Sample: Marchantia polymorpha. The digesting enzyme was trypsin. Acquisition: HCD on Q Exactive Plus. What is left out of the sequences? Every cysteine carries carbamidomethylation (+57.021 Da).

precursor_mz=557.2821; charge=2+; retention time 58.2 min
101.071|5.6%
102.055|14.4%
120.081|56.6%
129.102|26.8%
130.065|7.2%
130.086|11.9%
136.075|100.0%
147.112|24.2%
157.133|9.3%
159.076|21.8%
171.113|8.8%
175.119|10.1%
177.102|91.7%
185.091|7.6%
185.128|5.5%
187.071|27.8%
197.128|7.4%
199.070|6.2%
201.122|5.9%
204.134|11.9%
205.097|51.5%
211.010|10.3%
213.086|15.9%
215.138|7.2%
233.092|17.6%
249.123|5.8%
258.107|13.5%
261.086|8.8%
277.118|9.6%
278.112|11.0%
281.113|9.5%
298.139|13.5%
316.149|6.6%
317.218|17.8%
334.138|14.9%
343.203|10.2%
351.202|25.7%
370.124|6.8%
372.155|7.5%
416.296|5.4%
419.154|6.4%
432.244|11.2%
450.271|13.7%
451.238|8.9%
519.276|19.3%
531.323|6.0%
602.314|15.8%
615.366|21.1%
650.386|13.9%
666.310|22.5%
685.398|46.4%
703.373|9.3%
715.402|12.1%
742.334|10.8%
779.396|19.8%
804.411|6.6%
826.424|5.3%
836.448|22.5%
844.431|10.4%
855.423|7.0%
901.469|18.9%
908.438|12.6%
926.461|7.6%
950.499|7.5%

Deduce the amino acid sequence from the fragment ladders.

The precursor ion (m/z 557.2821, charge 2+) has a neutral mass of 1112.550 Da.

For the y series, read from the C-terminus and start from water plus a proton (19.018):
y1 147.112: +128.094 = K
y2 204.134: +57.022 = G
y3 351.202: +147.068 = F
y4 450.271: +99.069 = V
y6 650.386: +200.115 = a gap consistent with L/I + S, or T + V
y? 836.448: +186.062 = a gap consistent with W, or A + D, or E + G
y? 950.499: +114.051 = N
Intact peptide (MH+) less the final y ion: 163.06 = Y

These singly charged ions give only part of the sequence: YN[gap 186.062][gap 200.115]VFGK.

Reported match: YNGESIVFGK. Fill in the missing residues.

The gap of 186.062 is GE, calculated 186.064.
The gap of 200.115 is SI, calculated 200.116.
Calculated mass 1112.550 Da; observed 1112.550 Da.

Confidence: 0.99
Assignments: 102.06 immonium E, 120.08 immonium F, 129.10 y(1)-H2O, 130.09 y(1)-NH3, 136.08 immonium Y, 147.11 y(1), 204.13 y(2), 261.09 b(2)-NH3, 278.11 b(2), 351.20 y(3), 450.27 y(4), 650.39 y(6), 836.45 y(8), 950.50 y(9)